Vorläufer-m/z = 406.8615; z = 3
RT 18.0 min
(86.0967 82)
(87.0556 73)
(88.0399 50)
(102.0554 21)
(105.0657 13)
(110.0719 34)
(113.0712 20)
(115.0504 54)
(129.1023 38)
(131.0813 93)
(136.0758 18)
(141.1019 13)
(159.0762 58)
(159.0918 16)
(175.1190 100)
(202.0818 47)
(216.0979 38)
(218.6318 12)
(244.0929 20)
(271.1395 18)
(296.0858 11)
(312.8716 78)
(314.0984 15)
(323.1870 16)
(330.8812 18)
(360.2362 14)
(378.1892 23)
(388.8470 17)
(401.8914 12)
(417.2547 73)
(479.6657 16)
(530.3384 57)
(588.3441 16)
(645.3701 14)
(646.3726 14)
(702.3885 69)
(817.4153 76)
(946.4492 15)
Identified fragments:
- 175.1190: y1
- 131.0813: a2
- 86.0967: immonium L/I
- 817.4153: y6
- 417.2547: y2
- 87.0556: immonium N
- 702.3885: y5
- 159.0762: b2
- 530.3384: y3
- 88.0399: immonium D
- 202.0818: SN internal
- 216.0979: NE-CO internal
- 102.0554: immonium E
- 244.0929: NE internal
- 323.1870: y4++
- 946.4492: y7
- 645.3701: y4
Sequence: ASNEDGDIK[GG]R (0.99)
Mods: a diglycine remnant of ubiquitin on K9
Calculated monoisotopic mass: 1217.5636 Da
Precursor mass error: -0.8 ppm
Bonds covered: 8 of 9
Protein: SUMO-activating enzyme subunit 2 (Uba2, Q9Z1F9)
Taxon: Mus musculus
Neutral mass: 1217.563 Da

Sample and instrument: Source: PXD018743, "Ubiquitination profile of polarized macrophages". Organism: Mus musculus. Experimental condition: material: macrophages; treatment: vehicle (PBS); extract: K-ε-GG ubiquitin remnant peptide enrichment. Proteolysis was carried out with trypsin. Recorded with HCD fragmentation (instrument: Q Exactive).